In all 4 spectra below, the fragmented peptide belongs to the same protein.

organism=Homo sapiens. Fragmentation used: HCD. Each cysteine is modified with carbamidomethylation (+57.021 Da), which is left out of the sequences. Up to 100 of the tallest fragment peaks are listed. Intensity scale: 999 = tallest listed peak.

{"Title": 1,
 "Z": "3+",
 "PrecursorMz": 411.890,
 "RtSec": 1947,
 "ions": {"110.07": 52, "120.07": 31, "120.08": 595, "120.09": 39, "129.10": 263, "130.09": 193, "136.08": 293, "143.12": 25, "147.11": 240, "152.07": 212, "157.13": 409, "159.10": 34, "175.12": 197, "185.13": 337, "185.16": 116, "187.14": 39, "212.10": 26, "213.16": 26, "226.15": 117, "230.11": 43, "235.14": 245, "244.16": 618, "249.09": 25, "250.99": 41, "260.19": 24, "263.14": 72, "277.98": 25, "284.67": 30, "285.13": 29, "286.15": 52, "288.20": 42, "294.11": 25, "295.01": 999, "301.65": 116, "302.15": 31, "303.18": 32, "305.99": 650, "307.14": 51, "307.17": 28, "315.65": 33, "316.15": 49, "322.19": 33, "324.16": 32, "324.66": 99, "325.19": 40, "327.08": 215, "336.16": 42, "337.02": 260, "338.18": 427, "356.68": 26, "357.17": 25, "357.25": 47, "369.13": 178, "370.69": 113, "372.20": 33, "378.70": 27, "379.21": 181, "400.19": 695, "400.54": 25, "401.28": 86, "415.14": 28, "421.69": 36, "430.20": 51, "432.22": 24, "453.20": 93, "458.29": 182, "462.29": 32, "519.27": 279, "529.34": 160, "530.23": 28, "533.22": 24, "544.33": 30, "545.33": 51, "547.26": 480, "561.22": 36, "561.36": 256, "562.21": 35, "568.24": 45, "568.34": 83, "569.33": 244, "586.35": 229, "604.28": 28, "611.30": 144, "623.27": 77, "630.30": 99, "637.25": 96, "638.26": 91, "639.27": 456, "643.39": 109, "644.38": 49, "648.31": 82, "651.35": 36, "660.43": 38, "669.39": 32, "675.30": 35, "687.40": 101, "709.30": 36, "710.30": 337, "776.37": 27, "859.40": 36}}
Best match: RENFTQTLPK
P(correct): 99%
What each peak is:
147.11,y1
244.16,y2
357.25,y3
458.29,y4
586.35,y5
687.40,y6
286.15,b2
400.19,b3
547.26,b4
648.31,b5
324.66,b5++
776.37,b6
129.10,y1-H2O
130.09,y1-NH3
226.15,y2-H2O
568.34,y5-H2O
569.33,y5-NH3
284.67,y5-H2O++
669.39,y6-H2O
530.23,b4-NH3
630.30,b5-H2O
315.65,b5-H2O++
316.15,b5-NH3++
859.40,b7-H2O
430.20,b7-H2O++
372.20,a3
519.27,a4
120.08,F immonium

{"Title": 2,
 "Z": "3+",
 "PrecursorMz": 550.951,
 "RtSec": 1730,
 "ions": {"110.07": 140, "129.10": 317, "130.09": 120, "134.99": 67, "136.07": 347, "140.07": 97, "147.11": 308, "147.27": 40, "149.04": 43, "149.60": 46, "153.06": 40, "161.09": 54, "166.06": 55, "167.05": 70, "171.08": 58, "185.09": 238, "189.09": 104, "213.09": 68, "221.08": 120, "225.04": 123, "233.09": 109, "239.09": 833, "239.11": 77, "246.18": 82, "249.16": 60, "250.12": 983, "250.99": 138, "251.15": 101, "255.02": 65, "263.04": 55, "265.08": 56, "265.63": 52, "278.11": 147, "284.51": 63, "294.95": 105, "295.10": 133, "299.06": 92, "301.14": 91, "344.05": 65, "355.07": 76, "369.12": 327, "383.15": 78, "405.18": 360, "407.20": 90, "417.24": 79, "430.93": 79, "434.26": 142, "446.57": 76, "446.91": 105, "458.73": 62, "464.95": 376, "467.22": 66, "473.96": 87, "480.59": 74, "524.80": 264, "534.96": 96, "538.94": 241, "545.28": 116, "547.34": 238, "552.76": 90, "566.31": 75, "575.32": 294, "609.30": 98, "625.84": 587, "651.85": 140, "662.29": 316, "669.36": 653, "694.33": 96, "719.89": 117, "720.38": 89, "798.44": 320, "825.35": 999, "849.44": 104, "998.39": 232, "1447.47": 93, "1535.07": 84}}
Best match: [-17.0265]-QTTSTTHINHISTVK
P(correct): 99%
What each peak is:
147.11,y1
246.18,y2
434.26,y4
547.34,y5
798.44,y7
524.80,y9++
575.32,y10++
625.84,y11++
669.36,y12++
446.57,y12+++
719.89,y13++
213.09,b2
552.76,b10++
609.30,b11++
129.10,y1-H2O
130.09,y1-NH3
417.24,y4-NH3
566.31,y10-H2O++
383.15,b4-H2O
694.33,b13-H2O++
185.09,a2
545.28,precursor-NH3+++
110.07,H immonium
446.91,y12+++ iso1

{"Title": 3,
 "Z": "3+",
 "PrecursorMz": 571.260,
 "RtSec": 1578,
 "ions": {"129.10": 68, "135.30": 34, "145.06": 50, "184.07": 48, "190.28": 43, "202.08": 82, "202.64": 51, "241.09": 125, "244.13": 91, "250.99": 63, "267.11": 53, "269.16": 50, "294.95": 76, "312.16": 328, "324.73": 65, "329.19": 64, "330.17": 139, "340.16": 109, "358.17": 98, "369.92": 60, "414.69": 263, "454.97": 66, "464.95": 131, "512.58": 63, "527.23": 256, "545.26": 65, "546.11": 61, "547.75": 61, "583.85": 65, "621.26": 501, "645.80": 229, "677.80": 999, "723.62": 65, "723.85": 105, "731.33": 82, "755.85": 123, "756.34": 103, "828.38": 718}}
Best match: GGSGVIM[+15.9949]EHPGEESPGR
P(correct): 99%
What each peak is:
329.19,y3
545.26,y5
731.33,y7
828.38,y8
414.69,y8++
547.75,y10++
621.26,y11++
677.80,y12++
755.85,y14++
202.08,b3
358.17,b5
312.16,y3-NH3
645.80,y12-CH4SO++
723.85,y14-CH4SO++
184.07,b3-H2O
241.09,b4-H2O
340.16,b5-H2O
330.17,a5
145.06,internal GS
244.13,internal SGV
267.11,internal EH

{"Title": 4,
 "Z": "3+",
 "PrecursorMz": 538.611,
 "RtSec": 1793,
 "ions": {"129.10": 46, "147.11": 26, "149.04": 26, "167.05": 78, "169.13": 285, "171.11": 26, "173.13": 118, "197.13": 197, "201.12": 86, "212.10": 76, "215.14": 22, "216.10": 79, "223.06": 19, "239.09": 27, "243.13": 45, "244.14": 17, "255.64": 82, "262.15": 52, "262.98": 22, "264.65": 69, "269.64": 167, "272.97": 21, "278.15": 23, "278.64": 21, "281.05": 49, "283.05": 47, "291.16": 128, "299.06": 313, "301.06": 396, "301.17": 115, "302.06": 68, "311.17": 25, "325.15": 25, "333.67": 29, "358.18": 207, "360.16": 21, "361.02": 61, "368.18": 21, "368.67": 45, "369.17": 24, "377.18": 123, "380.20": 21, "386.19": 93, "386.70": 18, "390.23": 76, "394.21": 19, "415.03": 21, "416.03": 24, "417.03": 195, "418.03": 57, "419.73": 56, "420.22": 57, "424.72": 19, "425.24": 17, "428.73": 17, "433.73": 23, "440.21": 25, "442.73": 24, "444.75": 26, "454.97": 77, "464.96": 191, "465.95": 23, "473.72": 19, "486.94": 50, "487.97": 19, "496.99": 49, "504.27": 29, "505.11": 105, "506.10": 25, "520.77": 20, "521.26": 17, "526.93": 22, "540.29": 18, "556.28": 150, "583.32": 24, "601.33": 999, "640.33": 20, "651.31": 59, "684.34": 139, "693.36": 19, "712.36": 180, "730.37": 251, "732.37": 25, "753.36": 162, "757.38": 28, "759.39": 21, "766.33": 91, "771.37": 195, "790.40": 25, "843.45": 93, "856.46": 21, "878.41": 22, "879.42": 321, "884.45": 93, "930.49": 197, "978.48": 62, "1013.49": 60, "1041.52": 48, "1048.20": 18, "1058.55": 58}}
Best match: SRNPTQSLEPNVGSK
P(correct): 99%
What each peak is:
147.11,y1
291.16,y3
390.23,y4
504.27,y5
601.33,y6
301.17,y6++
730.37,y7
843.45,y8
930.49,y9
1058.55,y10
244.14,b2
358.18,b3
556.28,b5
278.64,b5++
684.34,b6
771.37,b7
386.19,b7++
884.45,b8
442.73,b8++
1013.49,b9
129.10,y1-H2O
583.32,y6-H2O
712.36,y7-H2O
1041.52,y10-NH3
520.77,y10-H2O++
521.26,y10-NH3++
269.64,b5-H2O++
333.67,b6-H2O++
753.36,b7-H2O
377.18,b7-H2O++
433.73,b8-H2O++
856.46,a8
173.13,internal SL-CO
201.12,internal SL
212.10,internal NP
215.14,internal LE-CO
216.10,internal QS
243.13,internal LE
311.17,internal PNV
440.21,internal EPNV

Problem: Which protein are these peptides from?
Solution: Protein FAM171B (FAM171B, Q6P995).

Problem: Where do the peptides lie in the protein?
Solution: QTTSTTHINHISTVK (402-416), SRNPTQSLEPNVGSK (478-492), RENFTQTLPK (579-588), GGSGVIMEHPGEESPGR (766-782).

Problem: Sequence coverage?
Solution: 7% (57 of 826 residues).